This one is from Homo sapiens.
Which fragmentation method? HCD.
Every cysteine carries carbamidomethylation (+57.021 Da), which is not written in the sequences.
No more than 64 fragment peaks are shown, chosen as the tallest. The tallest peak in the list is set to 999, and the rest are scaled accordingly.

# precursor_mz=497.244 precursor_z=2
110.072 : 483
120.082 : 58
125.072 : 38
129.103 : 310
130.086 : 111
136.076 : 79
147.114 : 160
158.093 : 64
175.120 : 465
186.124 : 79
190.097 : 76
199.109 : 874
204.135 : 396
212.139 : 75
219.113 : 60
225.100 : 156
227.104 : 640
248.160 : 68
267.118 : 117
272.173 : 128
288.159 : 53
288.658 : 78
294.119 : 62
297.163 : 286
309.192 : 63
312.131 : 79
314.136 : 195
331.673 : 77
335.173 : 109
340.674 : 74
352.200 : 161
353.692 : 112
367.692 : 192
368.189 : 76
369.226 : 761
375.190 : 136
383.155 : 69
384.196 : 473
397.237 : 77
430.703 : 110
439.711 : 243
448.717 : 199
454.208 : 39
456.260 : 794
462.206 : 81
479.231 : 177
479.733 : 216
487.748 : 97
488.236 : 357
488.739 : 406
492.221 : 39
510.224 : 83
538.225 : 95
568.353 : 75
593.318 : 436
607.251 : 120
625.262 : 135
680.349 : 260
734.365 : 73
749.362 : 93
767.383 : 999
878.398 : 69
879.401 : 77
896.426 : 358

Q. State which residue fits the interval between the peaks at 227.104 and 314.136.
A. Measured gap 87.032 versus residue mass 87.032: a match to serine (S).

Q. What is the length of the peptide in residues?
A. The peptide has 9 residues.

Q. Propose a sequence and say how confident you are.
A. PESSHSPPR, 0.99

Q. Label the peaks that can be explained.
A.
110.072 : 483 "immonium H"
120.082 : 58 "?"
125.072 : 38 "?"
129.103 : 310 "?"
130.086 : 111 "?"
136.076 : 79 "?"
147.114 : 160 "?"
158.093 : 64 "y1-NH3"
175.120 : 465 "y1"
186.124 : 79 "?"
190.097 : 76 "?"
199.109 : 874 "a2"
204.135 : 396 "?"
212.139 : 75 "?"
219.113 : 60 "?"
225.100 : 156 "int(SH)"
227.104 : 640 "b2"
248.160 : 68 "?"
267.118 : 117 "?"
272.173 : 128 "y2"
288.159 : 53 "y5-H2O^2"
288.658 : 78 "?"
294.119 : 62 "int(SSH-H2O)"
297.163 : 286 "y5^2"
309.192 : 63 "?"
312.131 : 79 "int(SSH)"
314.136 : 195 "b3"
331.673 : 77 "y6-H2O^2"
335.173 : 109 "?"
340.674 : 74 "?"
352.200 : 161 "y3-NH3"
353.692 : 112 "?"
367.692 : 192 "?"
368.189 : 76 "?"
369.226 : 761 "y3"
375.190 : 136 "y7-H2O^2"
383.155 : 69 "b4-H2O"
384.196 : 473 "y7^2"
397.237 : 77 "?"
430.703 : 110 "?"
439.711 : 243 "y8-H2O^2"
448.717 : 199 "y8^2"
454.208 : 39 "?"
456.260 : 794 "y4"
462.206 : 81 "?"
479.231 : 177 "?"
479.733 : 216 "?"
487.748 : 97 "?"
488.236 : 357 "parent-H2O^2"
488.739 : 406 "parent-H2O^2 13C"
492.221 : 39 "?"
510.224 : 83 "?"
538.225 : 95 "b5"
568.353 : 75 "?"
593.318 : 436 "y5"
607.251 : 120 "b6-H2O"
625.262 : 135 "b6"
680.349 : 260 "y6"
734.365 : 73 "?"
749.362 : 93 "?"
767.383 : 999 "y7"
878.398 : 69 "?"
879.401 : 77 "y8-NH3"
896.426 : 358 "y8"

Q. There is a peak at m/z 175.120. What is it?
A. Assignment for m/z 175.120: y1, i.e. the last residue (R), charge 1+.

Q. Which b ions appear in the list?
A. b2, b3, b5 and b6.

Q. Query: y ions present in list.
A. y1, y2, y3, y4, y5, y6, y7 and y8.

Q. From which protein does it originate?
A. Ubiquinone biosynthesis protein COQ9, mitochondrial (COQ9, O75208), residues 73 to 81.